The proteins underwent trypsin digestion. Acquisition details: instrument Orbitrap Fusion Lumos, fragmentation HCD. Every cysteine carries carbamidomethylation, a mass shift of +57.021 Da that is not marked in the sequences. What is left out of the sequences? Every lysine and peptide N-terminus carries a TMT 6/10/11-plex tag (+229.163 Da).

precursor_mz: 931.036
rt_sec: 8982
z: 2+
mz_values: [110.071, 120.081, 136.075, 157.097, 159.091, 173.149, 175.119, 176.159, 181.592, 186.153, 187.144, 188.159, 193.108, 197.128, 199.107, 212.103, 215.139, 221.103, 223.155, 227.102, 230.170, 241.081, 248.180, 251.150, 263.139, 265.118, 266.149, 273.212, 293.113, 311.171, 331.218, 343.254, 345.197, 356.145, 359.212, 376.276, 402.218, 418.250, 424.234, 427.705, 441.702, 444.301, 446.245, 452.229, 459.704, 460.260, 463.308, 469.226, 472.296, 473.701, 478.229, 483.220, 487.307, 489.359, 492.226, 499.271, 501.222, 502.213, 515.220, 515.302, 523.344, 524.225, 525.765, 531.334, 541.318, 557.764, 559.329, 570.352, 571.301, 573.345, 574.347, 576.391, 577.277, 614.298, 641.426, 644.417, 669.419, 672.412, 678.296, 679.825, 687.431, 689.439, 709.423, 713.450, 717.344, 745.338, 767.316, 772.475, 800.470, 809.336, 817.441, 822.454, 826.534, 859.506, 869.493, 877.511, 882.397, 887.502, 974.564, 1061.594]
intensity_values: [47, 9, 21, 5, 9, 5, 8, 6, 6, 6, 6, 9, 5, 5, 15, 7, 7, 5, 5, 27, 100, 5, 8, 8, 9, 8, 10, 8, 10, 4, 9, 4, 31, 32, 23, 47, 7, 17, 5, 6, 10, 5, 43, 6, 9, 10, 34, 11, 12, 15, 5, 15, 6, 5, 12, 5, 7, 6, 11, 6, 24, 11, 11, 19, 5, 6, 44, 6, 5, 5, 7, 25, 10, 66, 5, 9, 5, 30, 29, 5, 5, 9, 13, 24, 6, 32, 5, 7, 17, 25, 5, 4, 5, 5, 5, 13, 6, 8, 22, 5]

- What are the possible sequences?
  1) DTLLQSPPAWFK (99%)

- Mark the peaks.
  120.081 is imm F | 159.091 is imm W | 230.170 is whole tag | 266.149 is int(PPA) | 345.197 is b(1) | 376.276 is y(1) | 418.250 is a(2) | 446.245 is b(2) | 452.229 is int(PPAW) | 523.344 is y(2) | 531.334 is a(3) | 541.318 is b(3)-H2O | 559.329 is b(3) | 644.417 is a(4) | 672.412 is b(4) | 709.423 is y(3) | 772.475 is a(5) | 800.470 is b(5) | 859.506 is a(6) | 869.493 is b(6)-H2O | 877.511 is y(5) | 887.502 is b(6) | 974.564 is y(6) | 1061.594 is y(7)
Probable co-eluting peptide: MGEDM(ox)HTIGFGIYEVPEELTGQTNIHLSK, charge 4, m/z 930.97; its peaks: 463.308 is y(2) | 576.391 is y(3) | 713.450 is y(4) | 809.336 is b(5) | 826.534 is y(5)